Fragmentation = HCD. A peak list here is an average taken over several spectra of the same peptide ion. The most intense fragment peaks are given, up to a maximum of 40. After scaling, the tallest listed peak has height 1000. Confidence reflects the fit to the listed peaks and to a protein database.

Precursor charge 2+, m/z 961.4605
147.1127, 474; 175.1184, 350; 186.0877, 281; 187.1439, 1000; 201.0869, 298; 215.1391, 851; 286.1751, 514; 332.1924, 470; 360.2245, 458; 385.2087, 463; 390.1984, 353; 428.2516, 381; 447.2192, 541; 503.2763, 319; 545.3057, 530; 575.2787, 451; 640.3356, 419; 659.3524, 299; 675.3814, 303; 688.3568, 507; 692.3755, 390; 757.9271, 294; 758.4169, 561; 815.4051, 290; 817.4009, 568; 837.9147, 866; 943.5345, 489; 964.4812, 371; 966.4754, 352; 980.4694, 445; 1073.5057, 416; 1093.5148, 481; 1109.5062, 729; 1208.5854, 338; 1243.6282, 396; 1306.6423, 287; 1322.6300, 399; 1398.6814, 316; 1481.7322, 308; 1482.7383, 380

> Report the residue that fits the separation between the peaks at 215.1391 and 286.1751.
For a gap of 71.0360, the match is alanine (A), with residue mass 71.0371.

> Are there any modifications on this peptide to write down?
Yes, record oxidation on F10.

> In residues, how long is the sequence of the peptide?
A total of 17 residues.

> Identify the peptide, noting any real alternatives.
TLAEGQNVEF(ox)EIQDGQK 99%

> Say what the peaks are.
y1	147.1127
y3	332.1924
y4	447.2192
y5	575.2787
y6	688.3568
y7	817.4009
y8	980.4694
y9	1109.5062
y10	1208.5854
y11	1322.6300
b2	215.1391
b3	286.1751
a2	187.1439
internal GQ	186.0877
internal AE	201.0869

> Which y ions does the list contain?
y1, y3, y4, y5, y6, y7, y8, y9, y10 and y11.

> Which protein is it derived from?
Cold shock-like protein CspC (cspC, P0A9Y6), residues 43 to 59.

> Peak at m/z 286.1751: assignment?
m/z 286.1751: b3, the first 3 residues (TLA), charge 1+.

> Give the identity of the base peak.
The peak at m/z 187.1439 belongs to a2, i.e. the first 2 residues (TL), charge 1+, minus CO.